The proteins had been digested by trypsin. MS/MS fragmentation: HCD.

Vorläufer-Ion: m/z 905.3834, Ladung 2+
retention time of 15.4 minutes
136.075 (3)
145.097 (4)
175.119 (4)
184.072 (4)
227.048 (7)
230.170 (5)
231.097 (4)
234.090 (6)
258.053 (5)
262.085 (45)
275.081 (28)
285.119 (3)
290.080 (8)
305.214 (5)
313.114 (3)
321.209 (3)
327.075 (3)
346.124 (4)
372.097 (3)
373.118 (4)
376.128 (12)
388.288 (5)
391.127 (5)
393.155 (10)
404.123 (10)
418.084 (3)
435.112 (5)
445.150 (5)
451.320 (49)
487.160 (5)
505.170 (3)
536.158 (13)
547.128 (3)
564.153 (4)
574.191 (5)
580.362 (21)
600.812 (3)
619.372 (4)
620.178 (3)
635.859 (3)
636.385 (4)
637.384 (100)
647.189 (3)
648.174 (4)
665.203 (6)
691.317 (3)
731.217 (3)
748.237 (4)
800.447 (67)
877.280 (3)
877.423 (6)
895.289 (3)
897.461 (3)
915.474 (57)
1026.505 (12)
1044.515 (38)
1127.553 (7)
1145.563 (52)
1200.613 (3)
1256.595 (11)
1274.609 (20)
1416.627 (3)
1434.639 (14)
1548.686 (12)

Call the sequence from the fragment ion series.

Given a precursor m/z of 905.3834 and a charge of 2+, the neutral mass equals 1808.752 Da.

y series, C-terminal end first, starting from the mass of water plus a proton (19.018):
y1 451.320: +432.302 = K(+304.21)
y2 580.362: +129.042 = E
y3 637.384: +57.022 = G
y4 800.447: +163.063 = Y
y5 915.474: +115.027 = D
y6 1044.515: +129.041 = E
y7 1145.563: +101.048 = T
y8 1274.609: +129.046 = E
y9 1434.639: +160.030 = C(+57.02)
y10 1548.686: +114.047 = N
MH+ exceeds the last y ion by 261.07, corresponding to possibly C(+57.02) + T, or M(+15.99) + N

b ladder (N-terminus first), start = proton (1.007):
b2 262.085: +261.078 = possibly C(+57.02) + T, or M(+15.99) + N
b3 376.128: +114.043 = N
b4 536.158: +160.030 = C(+57.02)
b5 665.203: +129.045 = E
b7 895.289: +230.086 = possibly E + T

Together the steps give [261.078]NC[+57.0215]ETEDYGEK[+304.2071], with each open stretch written as its mass.

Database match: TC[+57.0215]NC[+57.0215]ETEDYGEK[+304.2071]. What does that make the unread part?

Gap 261.078 -> TC[+57.0215] (261.078)
Whole peptide: calculated 1808.752 Da, measured 1808.752.

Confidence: high
Fragment ions: y1 451.320, y2 580.362, y3 637.384, y4 800.447, y5 915.474, y6 1044.515, y7 1145.563, y8 1274.609, y9 1434.639, y10 1548.686, b2 262.085, b3 376.128, b4 536.158, b5 665.203, b7 895.289, y3-H2O 619.372, y5-H2O 897.461, y6-H2O 1026.505, y7-H2O 1127.553, y8-H2O 1256.595, y9-H2O 1416.627, b5-H2O 647.189, b5-NH3 648.174, b6-H2O 748.237, b7-H2O 877.280, a2 234.090, internal ET 231.097, internal C[+57.0215]N 275.081, internal C[+57.0215]E 290.080, internal TED 346.124, internal C[+57.0215]ET-H2O 373.118, internal C[+57.0215]ET 391.127, internal NC[+57.0215]E 404.123, internal C[+57.0215]NC[+57.0215] 435.112, internal NC[+57.0215]ET 505.170, internal C[+57.0215]NC[+57.0215]E 564.153, Y immonium 136.075, tag ion 305.214